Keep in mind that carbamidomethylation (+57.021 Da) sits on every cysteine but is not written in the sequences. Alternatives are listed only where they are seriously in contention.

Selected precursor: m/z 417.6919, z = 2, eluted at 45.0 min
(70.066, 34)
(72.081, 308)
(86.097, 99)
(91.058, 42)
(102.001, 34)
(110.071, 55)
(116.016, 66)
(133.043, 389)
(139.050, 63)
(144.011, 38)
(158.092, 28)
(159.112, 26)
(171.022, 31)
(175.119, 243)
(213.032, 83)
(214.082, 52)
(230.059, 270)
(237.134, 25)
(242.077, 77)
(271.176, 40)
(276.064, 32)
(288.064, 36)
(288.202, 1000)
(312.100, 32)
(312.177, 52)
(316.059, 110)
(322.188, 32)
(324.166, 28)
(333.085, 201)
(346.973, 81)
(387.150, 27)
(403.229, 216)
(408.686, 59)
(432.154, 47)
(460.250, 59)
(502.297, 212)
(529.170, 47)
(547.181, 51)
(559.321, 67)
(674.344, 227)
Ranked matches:
- VGDCDLR, 80%
Observed mass: 833.369 Da
Peak assignments: y2+ (288.202), C(cam) immonium (133.043), V immonium (72.081), y1+ (175.119), y3+ (403.229), int. GDC (333.085), L/I immonium (86.097), precursor-H2O++ (408.686), b5+ (547.181), b5-H2O+ (529.170), b4+ (432.154), y2-NH3+ (271.176), int. DC (276.064), y1-NH3+ (158.092)

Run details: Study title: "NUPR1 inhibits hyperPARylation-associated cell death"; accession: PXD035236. The material is from Homo sapiens. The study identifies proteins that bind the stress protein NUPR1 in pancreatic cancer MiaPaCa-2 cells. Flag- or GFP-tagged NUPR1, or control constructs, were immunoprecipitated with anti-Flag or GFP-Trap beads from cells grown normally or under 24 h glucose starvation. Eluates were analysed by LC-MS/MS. Sample conditions: strain: MiaPaCa-2; material: cell lysate immunoprecipitate; genotype: GFP-NUPR1 overexpression; treatment: control (complete DMEM); time: 24 h; extract: anti-GFP immunoprecipitation (GFP-Trap). Digestion was done with trypsin. The measurements used Q Exactive Plus as the mass spectrometer and HCD for fragmentation.